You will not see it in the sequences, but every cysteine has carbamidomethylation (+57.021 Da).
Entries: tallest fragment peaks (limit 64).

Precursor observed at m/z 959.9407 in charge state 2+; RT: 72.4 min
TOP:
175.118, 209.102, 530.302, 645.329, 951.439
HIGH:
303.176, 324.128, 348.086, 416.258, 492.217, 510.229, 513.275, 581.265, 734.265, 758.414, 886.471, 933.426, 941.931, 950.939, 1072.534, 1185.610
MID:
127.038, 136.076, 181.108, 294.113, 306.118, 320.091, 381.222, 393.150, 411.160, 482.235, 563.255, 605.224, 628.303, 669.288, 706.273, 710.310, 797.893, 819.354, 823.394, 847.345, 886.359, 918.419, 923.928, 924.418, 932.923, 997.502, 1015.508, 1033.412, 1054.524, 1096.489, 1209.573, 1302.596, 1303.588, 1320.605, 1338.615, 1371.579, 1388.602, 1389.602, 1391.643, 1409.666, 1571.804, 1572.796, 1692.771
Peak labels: 175.118 y1 +R, 303.176 y2 +Q, 416.258 y3 +L, 530.302 y4 +N, 645.329 y5 +D, 758.414 y6 +I, 886.471 y7 +Q, 1015.508 y8 +E, 1072.534 y9 +G, 1185.610 y10 +L, 1338.615 y11 +E(al), 1409.666 y12 +A, 209.102 b2 +HA, 324.128 b3 +D, 411.160 b4 +S, 510.229 b5 +V, 581.265 b6 +A, 734.265 b7 +E(al), 847.345 b8 +L, 1033.412 b10 +GE, 513.275 y4-NH3, 628.303 y5-NH3, 997.502 y8-H2O, 1054.524 y9-H2O, 1320.605 y11-H2O, 1391.643 y12-H2O, 1692.771 y15-H2O, 306.118 b3-H2O, 393.150 b4-H2O, 492.217 b5-H2O, 563.255 b6-H2O, 886.359 b9-H2O, 1371.579 b13-H2O, 181.108 a2, 482.235 a5, 706.273 a7, 819.354 a8, 950.939 parent-H2O^2, 951.439 parent-H2O^2+i
Possible peptides:
* HADSVAELGEQIDNLQR, carrying an aluminium ion in place of three protons (+23.958 Da) at an undetermined site (good, 90%)
Observed mass: 1917.867 Da

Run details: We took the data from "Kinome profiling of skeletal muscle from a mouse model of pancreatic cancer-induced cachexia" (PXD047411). The biological source of the sample is Mus musculus. The study examines how pancreatic cancer-induced cachexia changes the active kinome of skeletal muscle. Mice received orthotopic pancreatic cancer cells or a sham surgery. Quadriceps muscle was collected when tumour-bearing mice showed cachexia and was profiled by kinase inhibitor bead enrichment and LC-MS/MS. Experimental condition: strain: C57BL/6J; material: quadriceps muscle; extract: multiplexed kinase inhibitor bead enrichment. Proteins were proteolysed with trypsin. Instrument: Q Exactive HF, HCD.